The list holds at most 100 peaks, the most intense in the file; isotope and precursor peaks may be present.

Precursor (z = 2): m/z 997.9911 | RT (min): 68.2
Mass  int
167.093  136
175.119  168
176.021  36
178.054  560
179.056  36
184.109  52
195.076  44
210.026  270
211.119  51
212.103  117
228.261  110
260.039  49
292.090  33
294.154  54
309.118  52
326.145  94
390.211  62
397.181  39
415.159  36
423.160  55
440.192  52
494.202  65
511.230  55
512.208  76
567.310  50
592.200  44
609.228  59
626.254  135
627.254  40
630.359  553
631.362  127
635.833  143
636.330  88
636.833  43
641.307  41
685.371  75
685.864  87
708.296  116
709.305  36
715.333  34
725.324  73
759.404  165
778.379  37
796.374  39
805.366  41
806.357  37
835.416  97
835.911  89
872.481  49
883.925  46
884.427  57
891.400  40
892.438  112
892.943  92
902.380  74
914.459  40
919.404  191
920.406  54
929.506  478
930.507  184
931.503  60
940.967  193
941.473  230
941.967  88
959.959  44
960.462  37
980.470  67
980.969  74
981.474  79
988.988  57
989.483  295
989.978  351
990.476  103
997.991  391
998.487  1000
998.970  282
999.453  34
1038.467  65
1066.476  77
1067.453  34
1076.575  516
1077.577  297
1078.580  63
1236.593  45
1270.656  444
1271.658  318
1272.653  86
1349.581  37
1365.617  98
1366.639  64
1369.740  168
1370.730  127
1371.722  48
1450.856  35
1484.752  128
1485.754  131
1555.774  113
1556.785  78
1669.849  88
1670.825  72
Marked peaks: y1 (175.12), a2 (184.11), b2-NH3 (195.08), b2 (212.10), internal-VH(cam) (294.15), b3-NH3 (309.12), b3 (326.15), internal-PNNA (397.18), internal-NNAD (415.16), b4-NH3 (423.16), b4 (440.19), b5-NH3 (494.20), b5 (511.23), internal-PNNAD (512.21), b6-NH3 (609.23), b6 (626.25), b6 iso1 (627.25), y6 (630.36), y6 iso1 (631.36), y11(2+) (635.83), y11(2+) iso1 (636.33), y11(2+) iso2 (636.83), y12(2+) (685.37), b7-NH3 (708.30), b7-NH3 iso1 (709.31), b7 (725.32), y7 (759.40), y15(2+) (835.42), y15(2+) iso1 (835.91), y8 (872.48), y16-NH3(2+) (883.93), y16-NH3(2+) iso1 (884.43), y16(2+) (892.44), y16(2+) iso1 (892.94), b8-NH3 (902.38), b8 (919.40), b8 iso1 (920.41), y9 (929.51), y9 iso1 (930.51), y9 iso2 (931.50), y17(2+) (940.97), y17(2+) iso1 (941.47), y17(2+) iso2 (941.97), p-H2O(2+) (988.99), p-NH3(2+) (989.48), p-NH3(2+) iso1 (989.98), p-NH3(2+) iso2 (990.48), p(2+) (997.99), b9 (1066.48), y10 (1076.58), y10 iso1 (1077.58), y10 iso2 (1078.58), b11 (1236.59), y11 (1270.66), y11 iso1 (1271.66), y11 iso2 (1272.65), b12 (1365.62), y12 (1369.74), y13 (1484.75), y13 iso1 (1485.75), y14 (1555.77), y14 iso1 (1556.79), y15 (1669.85)
Putative peptide: NPNNADVH(cam)FGLEPSASIR (90%)
Chemical formula: C85H131N27O29; Calculated monoisotopic mass: 1993.9606 Da; Mass error: +3.5 ppm; Matched intensity: 69%; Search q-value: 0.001; Measured neutral mass: 1993.968 Da

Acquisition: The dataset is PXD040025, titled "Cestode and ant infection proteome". The biological material was derived from Temnothorax nylanderi. Proteolysis: trypsin. Measured on Q Exactive HF (HCD).